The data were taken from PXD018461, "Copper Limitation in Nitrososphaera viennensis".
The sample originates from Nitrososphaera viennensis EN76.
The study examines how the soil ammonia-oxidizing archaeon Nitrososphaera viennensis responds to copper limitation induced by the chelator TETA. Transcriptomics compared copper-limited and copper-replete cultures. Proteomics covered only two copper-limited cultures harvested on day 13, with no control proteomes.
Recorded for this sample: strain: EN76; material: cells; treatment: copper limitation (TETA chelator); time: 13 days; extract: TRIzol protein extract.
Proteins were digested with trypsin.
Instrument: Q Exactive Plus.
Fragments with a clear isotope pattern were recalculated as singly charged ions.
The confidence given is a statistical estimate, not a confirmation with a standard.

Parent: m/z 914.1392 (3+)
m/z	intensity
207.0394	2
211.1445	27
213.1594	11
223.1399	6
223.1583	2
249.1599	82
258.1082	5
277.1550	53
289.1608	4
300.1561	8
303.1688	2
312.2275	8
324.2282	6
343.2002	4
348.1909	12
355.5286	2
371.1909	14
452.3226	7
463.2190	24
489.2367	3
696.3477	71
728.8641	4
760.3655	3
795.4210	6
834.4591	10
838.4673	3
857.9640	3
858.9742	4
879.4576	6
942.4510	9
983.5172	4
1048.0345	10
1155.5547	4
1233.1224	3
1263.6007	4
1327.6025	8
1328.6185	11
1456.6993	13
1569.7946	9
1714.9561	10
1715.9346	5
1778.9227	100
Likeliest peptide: YLADALESVPLIKGDNVM[Oxidation]VPYFGGR
Chance of being right: 90%
Modifications: oxidation on M18
Formula: C125H194N30O37S
Calculated monoisotopic mass: 2739.3942 Da
Precursor error: +0.6 ppm
Bonds covered: 11 of 24
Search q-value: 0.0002
Protein: AAA family ATPase, CDC48 subfamily protein (cdc48-6, A0A060HU21)
Organism: Nitrososphaera viennensis
Residues the ladder does not order: Y1-L2, A5-V9, P10-K13, G14-D15, N16-V17, Y21-F22, G23-R25
Peak identities:
289.16: y3
300.16: y5^2
696.35: y6
795.42: y7
942.45: y8
1155.55: y10
1327.60: y12
1778.92: y16
277.16: b2
348.19: b3
463.22: b4
249.16: a2
211.14: internal-PL
258.11: internal-ADA
324.23: internal-PLI
371.19: internal-LADA
452.32: internal-PLIK